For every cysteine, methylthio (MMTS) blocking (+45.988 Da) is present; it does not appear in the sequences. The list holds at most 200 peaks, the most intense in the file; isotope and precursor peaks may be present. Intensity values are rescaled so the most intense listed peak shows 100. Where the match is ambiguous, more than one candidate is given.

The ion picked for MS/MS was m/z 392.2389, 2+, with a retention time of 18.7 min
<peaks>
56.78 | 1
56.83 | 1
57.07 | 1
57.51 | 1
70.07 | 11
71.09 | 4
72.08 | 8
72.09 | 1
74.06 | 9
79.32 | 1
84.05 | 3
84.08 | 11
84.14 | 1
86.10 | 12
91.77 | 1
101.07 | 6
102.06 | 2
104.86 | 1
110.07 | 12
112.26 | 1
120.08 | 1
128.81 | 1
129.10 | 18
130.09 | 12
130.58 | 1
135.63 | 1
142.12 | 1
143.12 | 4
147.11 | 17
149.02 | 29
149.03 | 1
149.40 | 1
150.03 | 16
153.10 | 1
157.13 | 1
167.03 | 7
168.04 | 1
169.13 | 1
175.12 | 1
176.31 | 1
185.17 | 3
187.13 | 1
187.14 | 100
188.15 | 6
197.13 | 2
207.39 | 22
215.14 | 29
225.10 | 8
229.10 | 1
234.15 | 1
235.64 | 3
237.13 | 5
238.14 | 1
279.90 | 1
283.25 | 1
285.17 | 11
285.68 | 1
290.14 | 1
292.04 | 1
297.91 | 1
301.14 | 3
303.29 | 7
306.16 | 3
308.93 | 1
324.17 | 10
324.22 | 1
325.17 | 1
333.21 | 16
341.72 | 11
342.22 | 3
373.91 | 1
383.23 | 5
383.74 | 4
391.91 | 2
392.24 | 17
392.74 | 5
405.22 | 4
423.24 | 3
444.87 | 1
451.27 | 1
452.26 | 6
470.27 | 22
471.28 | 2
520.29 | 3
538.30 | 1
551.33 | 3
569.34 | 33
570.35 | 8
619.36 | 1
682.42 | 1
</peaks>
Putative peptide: ITVHSVK
Match confidence: uncertain
Also possible: LTVHSVK, uncertain; TIVHSVK, outside chance
Observed mass: 782.463 Da
Identified fragments, taking the likeliest candidate:
187.14 a2
569.34 y5
215.14 b2
470.27 y4
129.10 y1-H2O
147.11 y1
392.24 parent++
333.21 y3
110.07 H immonium
86.10 L/I immonium
130.09 y1-NH3
84.08 K-NH3 immonium
285.17 y5++
324.17 internal VHS
74.06 T immonium
72.08 V immonium
570.35 y5 isotope
225.10 internal HS
188.15 a2 isotope
452.26 y4-H2O
237.13 internal VH
392.74 parent++ isotope
383.23 parent-H2O++
235.64 y4++
520.29 b5-H2O
306.16 internal VHS-H2O
423.24 internal VHSV
551.33 y5-H2O
471.28 y4 isotope
197.13 b2-H2O
451.27 b4
538.30 b5
238.14 internal VH isotope
285.68 y5++ isotope
619.36 b6-H2O
325.17 internal VHS isotope

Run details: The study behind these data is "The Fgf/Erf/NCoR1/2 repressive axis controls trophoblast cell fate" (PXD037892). Biological source: Mus musculus. Sample conditions: strain: TSGFP trophoblast stem cell line; material: trophoblast stem cells; genotype: Tbl1x-3xFlag overexpression; treatment: PD0325901; dose: 3 µM; extract: anti-FLAG co-immunoprecipitation of nuclear extract, on-bead digest; method: Q Exactive HF. The protease here was trypsin. The peptide ions were fragmented by HCD.